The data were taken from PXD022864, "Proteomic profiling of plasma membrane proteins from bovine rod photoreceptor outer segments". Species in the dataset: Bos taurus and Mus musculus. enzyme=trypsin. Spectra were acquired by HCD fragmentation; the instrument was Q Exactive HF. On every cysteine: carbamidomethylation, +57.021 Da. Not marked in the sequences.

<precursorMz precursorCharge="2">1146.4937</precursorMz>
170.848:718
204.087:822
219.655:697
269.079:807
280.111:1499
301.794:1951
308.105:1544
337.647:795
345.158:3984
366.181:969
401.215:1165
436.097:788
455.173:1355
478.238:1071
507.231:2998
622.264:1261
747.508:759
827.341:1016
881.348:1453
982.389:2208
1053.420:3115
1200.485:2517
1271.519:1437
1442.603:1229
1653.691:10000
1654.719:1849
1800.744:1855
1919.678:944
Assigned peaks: 507.231 y4 | 622.264 y5 +D | 881.348 y8 +GSD | 982.389 y9 +T | 1053.420 y10 +A | 1200.485 y11 +F | 1271.519 y12 +A | 1442.603 y14 +GN | 1653.691 y16 +PN | 827.341 y16^2 | 1800.744 y17 +F | 345.158 b3 +AIC | 280.111 internal-CF-CO | 308.105 internal-CF | 455.173 internal-CFF
Candidate: AICFFPNGNAFATGSDDATCR
Confidence: 99%
Elemental formula: C97H142N28O33S2
Error: -0.3 ppm
Intensity explained: 74%
Bond coverage: 11 of 20
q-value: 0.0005
Measured neutral mass: 2290.973 Da
Termini: one end was not made by the enzyme